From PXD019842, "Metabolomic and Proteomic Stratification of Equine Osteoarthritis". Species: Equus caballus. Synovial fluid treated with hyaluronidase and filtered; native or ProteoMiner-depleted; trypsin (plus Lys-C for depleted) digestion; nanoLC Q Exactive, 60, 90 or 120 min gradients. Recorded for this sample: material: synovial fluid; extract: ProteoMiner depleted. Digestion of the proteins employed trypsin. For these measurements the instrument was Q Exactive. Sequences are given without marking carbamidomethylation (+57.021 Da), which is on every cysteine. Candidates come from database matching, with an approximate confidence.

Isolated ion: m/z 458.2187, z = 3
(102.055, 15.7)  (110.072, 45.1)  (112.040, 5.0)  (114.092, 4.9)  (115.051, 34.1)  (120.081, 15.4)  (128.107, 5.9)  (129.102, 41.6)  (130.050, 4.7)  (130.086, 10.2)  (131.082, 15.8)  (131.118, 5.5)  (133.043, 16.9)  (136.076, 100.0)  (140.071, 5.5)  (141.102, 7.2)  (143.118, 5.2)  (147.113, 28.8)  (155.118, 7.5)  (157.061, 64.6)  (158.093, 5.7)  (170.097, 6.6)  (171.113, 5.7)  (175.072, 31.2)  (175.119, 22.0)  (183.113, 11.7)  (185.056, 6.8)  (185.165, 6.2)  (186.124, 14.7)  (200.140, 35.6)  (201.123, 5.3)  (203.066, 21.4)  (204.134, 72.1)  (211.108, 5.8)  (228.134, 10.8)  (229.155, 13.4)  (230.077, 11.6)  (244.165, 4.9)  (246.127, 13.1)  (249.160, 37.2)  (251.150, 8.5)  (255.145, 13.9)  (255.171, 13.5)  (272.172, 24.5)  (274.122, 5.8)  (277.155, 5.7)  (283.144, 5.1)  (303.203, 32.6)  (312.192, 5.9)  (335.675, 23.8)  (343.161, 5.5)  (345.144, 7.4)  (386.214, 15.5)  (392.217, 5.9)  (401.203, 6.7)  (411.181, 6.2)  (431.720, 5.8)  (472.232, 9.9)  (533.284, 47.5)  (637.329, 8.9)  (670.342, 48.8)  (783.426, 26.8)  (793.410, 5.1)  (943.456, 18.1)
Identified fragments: 175.119 y(1) +R; 272.172 y(2) +P; 386.214 y(3) +N; 533.284 y(4) +F; 670.342 y(5) +H; 335.675 y(5)(2+); 783.426 y(6) +L; 392.217 y(6)(2+); 943.456 y(7) +C; 472.232 y(7)(2+); 203.066 b(2) +SD; 158.093 y(1)-NH3; 255.145 y(2)-NH3; 185.056 b(2)-H2O; 175.072 a(2); 343.161 int DNL; 411.181 int CLH; 110.072 imm H; 120.081 imm F; 133.043 imm C(cam)
First choice: SDNLCLHFNPR (0.99)
Mods: only the fixed ones
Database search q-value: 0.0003
Measured neutral mass: 1371.634 Da
Specificity: one end was not made by the enzyme
Order not fixed by the main ion series: S1-D2, N3-L4